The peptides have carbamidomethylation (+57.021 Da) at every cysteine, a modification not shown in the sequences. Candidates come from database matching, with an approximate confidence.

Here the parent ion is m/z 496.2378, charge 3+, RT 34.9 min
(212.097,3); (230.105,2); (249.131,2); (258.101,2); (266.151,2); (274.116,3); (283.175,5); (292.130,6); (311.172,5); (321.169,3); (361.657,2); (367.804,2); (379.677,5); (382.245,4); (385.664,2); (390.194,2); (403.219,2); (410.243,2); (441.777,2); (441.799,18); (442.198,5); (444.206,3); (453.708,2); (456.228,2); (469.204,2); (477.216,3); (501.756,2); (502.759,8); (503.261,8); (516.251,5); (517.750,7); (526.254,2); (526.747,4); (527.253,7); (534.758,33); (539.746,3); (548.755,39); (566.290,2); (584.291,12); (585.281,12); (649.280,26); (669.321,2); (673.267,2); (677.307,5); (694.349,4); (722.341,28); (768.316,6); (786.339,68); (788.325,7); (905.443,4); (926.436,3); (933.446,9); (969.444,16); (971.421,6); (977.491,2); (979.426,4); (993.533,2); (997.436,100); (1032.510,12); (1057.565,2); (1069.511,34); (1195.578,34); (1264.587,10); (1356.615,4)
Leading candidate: M(+15.99)RVMDHPNVVCL - 0.65 / MRVM(+15.99)DHPNVVCL - 0.35
The site of the modification is ambiguous.
Assigned peaks for the leading candidate: y2 = 292.130, b3 = 403.219, b5 = 649.280, b6 = 786.339, b7^2+ = 442.198, b8 = 997.436, b9^2+ = 548.755, b10 = 1195.578, b4-H2O = 516.251, b5-CH4SO = 585.281, b6-CH4SO = 722.341, b6-H2O = 768.316, b8-H2O = 979.426, b9-CH4SO = 1032.510, b9-H2O^2+ = 539.746, a8 = 969.444, internal PNV = 311.172, internal PNVV = 410.243

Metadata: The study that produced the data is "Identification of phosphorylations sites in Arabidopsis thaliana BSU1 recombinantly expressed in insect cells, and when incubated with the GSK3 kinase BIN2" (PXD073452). In terms of species, the sample is from Arabidopsis thaliana. Protease: chymotrypsin.